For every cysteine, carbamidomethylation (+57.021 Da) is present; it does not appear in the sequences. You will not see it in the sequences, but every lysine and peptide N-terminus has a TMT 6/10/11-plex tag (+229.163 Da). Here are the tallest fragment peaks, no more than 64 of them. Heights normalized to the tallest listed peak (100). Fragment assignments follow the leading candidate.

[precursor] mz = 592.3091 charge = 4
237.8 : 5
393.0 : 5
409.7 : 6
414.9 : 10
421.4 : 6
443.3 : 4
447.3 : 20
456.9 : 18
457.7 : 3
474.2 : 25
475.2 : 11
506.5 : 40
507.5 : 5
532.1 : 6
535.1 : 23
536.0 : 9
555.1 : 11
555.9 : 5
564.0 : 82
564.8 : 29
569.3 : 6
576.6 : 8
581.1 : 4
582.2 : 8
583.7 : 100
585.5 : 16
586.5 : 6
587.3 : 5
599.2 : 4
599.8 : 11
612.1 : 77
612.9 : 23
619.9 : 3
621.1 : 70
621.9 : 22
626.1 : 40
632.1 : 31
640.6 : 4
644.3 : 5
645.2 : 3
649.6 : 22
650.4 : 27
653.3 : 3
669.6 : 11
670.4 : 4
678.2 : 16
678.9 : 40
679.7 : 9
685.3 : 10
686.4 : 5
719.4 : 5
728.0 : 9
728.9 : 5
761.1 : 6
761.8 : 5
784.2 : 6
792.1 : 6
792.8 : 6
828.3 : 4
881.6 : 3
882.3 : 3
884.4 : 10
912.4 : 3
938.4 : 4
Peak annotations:
  474.2 y4
  644.3 y6
  828.3 y8
  414.9 y8++
  564.0 y12++
  678.2 y15++
  728.0 y16++
  792.1 y18++
  685.3 b5
  912.4 b8
  506.5 b9++
  585.5 b11++
  621.1 b12++
  649.6 b13++
  612.1 b12-H2O++
  686.4 b5 isotope
Candidates:
- GEP[+15.9949]GVVGAVGTAGPSGPSGLP[+15.9949]GER (70%)
- another sequence or form (30%)
Neutral mass: 2365.207 Da

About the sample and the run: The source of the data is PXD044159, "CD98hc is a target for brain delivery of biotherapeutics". This one is from Homo sapiens. Enzyme used for proteolysis: trypsin. Measured on Orbitrap Fusion (CID). The fragment scans are low resolution (about ±0.5 m/z).